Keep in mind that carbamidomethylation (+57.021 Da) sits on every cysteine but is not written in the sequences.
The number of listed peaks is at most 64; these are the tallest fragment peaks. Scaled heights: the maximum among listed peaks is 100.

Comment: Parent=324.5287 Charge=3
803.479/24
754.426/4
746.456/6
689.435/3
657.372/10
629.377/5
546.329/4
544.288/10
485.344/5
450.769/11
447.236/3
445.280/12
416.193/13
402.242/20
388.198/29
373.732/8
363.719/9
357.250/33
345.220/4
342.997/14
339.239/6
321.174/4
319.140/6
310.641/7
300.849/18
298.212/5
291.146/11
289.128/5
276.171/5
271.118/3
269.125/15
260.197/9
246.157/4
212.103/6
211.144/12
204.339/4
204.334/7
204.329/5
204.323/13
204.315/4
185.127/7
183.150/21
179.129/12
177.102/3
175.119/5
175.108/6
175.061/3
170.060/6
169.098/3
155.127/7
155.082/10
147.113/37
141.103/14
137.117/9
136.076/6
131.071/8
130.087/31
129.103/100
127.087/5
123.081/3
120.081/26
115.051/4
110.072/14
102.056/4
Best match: APGGGFKPIK (confident)
Modified residues: none | Chemical formula: C46H74N12O11 | Calculated monoisotopic mass: 970.5600 Da | Mass error: +4.4 ppm | Source protein: SH2 domain-containing adapter protein B (SHB, Q15464)
Ions assigned: 120.081 immonium F; 129.103 y1-H2O; 130.087 y1-NH3; 141.103 a2; 147.113 y1; 169.098 b2; 179.129 y3^2; 212.103 int. PGG; 260.197 y2; 269.125 int. PGGG; 300.849 y9^3; 319.140 int. GGGF; 339.239 y3-H2O; 345.220 y6^2; 357.250 y3; 373.732 y7^2; 402.242 y8^2; 416.193 int. PGGGF; 450.769 y9^2; 485.344 y4; 544.288 int. PGGGFK; 689.435 y6; 746.456 y7; 803.479 y8

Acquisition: Biological source: Homo sapiens. Sample conditions: strain: HEK293; material: cells; method: SILAC labelling; fraction: 05. Proteins were subjected to digestion with trypsin. Which fragmentation method? HCD.